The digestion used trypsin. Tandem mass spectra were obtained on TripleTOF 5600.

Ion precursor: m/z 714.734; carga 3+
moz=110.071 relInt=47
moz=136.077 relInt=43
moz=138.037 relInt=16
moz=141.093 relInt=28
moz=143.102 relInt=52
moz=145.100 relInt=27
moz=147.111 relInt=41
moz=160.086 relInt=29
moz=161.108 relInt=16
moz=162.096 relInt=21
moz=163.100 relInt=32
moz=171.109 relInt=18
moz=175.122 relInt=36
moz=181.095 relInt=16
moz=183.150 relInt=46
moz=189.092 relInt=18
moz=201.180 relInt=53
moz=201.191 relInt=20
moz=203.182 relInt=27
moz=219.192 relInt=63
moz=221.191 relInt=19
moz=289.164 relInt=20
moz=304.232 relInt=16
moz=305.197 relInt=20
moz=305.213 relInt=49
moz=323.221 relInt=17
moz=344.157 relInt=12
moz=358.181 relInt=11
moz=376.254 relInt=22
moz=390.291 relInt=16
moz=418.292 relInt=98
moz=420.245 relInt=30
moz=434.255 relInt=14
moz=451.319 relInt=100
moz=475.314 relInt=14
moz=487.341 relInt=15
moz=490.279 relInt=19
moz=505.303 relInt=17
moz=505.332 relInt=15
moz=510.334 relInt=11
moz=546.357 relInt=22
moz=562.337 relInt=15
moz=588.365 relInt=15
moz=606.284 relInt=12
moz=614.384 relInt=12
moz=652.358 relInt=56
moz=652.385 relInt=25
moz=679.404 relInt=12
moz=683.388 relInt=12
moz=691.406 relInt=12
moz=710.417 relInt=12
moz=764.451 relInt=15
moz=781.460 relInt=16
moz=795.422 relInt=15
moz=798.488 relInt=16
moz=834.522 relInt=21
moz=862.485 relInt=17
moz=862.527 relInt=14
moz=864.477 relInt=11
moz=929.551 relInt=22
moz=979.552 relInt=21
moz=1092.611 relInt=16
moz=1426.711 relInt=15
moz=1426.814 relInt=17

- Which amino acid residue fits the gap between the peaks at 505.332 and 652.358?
  Gap of 147.026 observed, consistent with residue mass 147.035 for methionine (M) with oxidation.

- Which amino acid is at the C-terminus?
  K, lysine.

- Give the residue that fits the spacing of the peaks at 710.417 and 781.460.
  The match is alanine (A): gap 71.043, residue mass 71.037.

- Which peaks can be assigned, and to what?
  451.319 = y1 +K(itraq8); 710.417 = y3 +MQ; 781.460 = y4 +A; 979.552 = y6 +PT; 490.279 = y6++; 418.292 = b1 +(itraq8)-I; 505.332 = b2 +S; 652.358 = b3 +M(ox); 862.485 = b5 +PI; 1092.611 = b7 +MV; 864.477 = y5-H2O; 588.365 = b3-CH4SO; 358.181 = internal M(ox)PI; 305.213 = tag ion

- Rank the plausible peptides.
  1. (itraq8)-ISM(ox)PIMVAPTAMQK(itraq8): high

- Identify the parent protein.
  (S)-2-hydroxy-acid oxidase (Ahy_B03g061888, A0A444ZSC4), residues 159 to 172; the same sequence is also encoded elsewhere (other genes: 1).